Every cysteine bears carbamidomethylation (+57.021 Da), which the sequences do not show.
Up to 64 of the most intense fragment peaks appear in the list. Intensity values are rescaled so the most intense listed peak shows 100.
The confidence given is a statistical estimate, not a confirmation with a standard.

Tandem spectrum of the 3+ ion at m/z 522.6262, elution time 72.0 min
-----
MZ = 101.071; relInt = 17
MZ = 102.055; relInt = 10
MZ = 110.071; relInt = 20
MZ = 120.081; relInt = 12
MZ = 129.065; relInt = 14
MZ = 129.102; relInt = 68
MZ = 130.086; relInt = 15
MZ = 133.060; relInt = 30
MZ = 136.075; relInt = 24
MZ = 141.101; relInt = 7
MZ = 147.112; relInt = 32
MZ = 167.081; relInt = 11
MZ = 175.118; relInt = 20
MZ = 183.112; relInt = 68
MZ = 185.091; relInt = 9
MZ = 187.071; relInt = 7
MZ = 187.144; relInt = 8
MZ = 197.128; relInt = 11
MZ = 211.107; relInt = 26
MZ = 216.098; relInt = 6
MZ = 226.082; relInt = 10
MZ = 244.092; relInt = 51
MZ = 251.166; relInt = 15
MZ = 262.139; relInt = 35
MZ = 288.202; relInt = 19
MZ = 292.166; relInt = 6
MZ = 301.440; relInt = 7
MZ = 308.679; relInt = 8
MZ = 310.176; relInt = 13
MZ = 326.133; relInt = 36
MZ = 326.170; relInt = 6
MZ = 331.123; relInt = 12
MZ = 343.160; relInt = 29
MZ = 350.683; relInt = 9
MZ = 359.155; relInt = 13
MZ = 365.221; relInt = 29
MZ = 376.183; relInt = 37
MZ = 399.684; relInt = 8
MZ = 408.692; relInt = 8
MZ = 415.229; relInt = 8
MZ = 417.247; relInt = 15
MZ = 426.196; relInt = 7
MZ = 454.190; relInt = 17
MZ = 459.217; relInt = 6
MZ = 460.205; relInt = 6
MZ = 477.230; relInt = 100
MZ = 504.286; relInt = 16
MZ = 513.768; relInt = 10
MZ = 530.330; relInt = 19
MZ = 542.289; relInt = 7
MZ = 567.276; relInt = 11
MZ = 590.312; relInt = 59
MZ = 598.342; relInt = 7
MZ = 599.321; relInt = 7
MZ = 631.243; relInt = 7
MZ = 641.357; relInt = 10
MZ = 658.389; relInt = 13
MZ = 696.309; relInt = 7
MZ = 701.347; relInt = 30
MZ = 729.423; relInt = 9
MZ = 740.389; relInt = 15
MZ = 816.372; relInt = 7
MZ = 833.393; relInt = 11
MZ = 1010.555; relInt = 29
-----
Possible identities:
1) AGEGLKPSPAQLELR, probability 99%
Mods: none; Share of listed intensity explained: 18%; Bonds covered: 9 of 14; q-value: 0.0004; Measured neutral mass: 1564.857 Da
Marked peaks:
-----
MZ = 101.071; relInt = 17; ion = a2
MZ = 102.055; relInt = 10; ion = imm(E)
MZ = 110.071; relInt = 20; ion = ?
MZ = 120.081; relInt = 12; ion = ?
MZ = 129.065; relInt = 14; ion = b2
MZ = 129.102; relInt = 68; ion = ?
MZ = 130.086; relInt = 15; ion = ?
MZ = 133.060; relInt = 30; ion = ?
MZ = 136.075; relInt = 24; ion = ?
MZ = 141.101; relInt = 7; ion = ?
MZ = 147.112; relInt = 32; ion = ?
MZ = 167.081; relInt = 11; ion = ?
MZ = 175.118; relInt = 20; ion = y1
MZ = 183.112; relInt = 68; ion = ?
MZ = 185.091; relInt = 9; ion = ?
MZ = 187.071; relInt = 7; ion = ?
MZ = 187.144; relInt = 8; ion = ?
MZ = 197.128; relInt = 11; ion = ?
MZ = 211.107; relInt = 26; ion = ?
MZ = 216.098; relInt = 6; ion = ?
MZ = 226.082; relInt = 10; ion = ?
MZ = 244.092; relInt = 51; ion = ?
MZ = 251.166; relInt = 15; ion = ?
MZ = 262.139; relInt = 35; ion = ?
MZ = 288.202; relInt = 19; ion = y2
MZ = 292.166; relInt = 6; ion = ?
MZ = 301.440; relInt = 7; ion = ?
MZ = 308.679; relInt = 8; ion = ?
MZ = 310.176; relInt = 13; ion = ?
MZ = 326.133; relInt = 36; ion = ?
MZ = 326.170; relInt = 6; ion = ?
MZ = 331.123; relInt = 12; ion = ?
MZ = 343.160; relInt = 29; ion = ?
MZ = 350.683; relInt = 9; ion = ?
MZ = 359.155; relInt = 13; ion = ?
MZ = 365.221; relInt = 29; ion = y6^2
MZ = 376.183; relInt = 37; ion = ?
MZ = 399.684; relInt = 8; ion = ?
MZ = 408.692; relInt = 8; ion = ?
MZ = 415.229; relInt = 8; ion = ?
MZ = 417.247; relInt = 15; ion = y3
MZ = 426.196; relInt = 7; ion = ?
MZ = 454.190; relInt = 17; ion = ?
MZ = 459.217; relInt = 6; ion = ?
MZ = 460.205; relInt = 6; ion = ?
MZ = 477.230; relInt = 100; ion = ?
MZ = 504.286; relInt = 16; ion = ?
MZ = 513.768; relInt = 10; ion = ?
MZ = 530.330; relInt = 19; ion = y4
MZ = 542.289; relInt = 7; ion = ?
MZ = 567.276; relInt = 11; ion = ?
MZ = 590.312; relInt = 59; ion = ?
MZ = 598.342; relInt = 7; ion = ?
MZ = 599.321; relInt = 7; ion = ?
MZ = 631.243; relInt = 7; ion = ?
MZ = 641.357; relInt = 10; ion = y5-NH3
MZ = 658.389; relInt = 13; ion = y5
MZ = 696.309; relInt = 7; ion = ?
MZ = 701.347; relInt = 30; ion = ?
MZ = 729.423; relInt = 9; ion = y6
MZ = 740.389; relInt = 15; ion = b8
MZ = 816.372; relInt = 7; ion = ?
MZ = 833.393; relInt = 11; ion = ?
MZ = 1010.555; relInt = 29; ion = y9
-----

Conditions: Sample source (organism): Sus scrofa domesticus. The peptides come from proteins digested with trypsin. For these measurements the instrument was Q Exactive HF and fragmentation was done by HCD.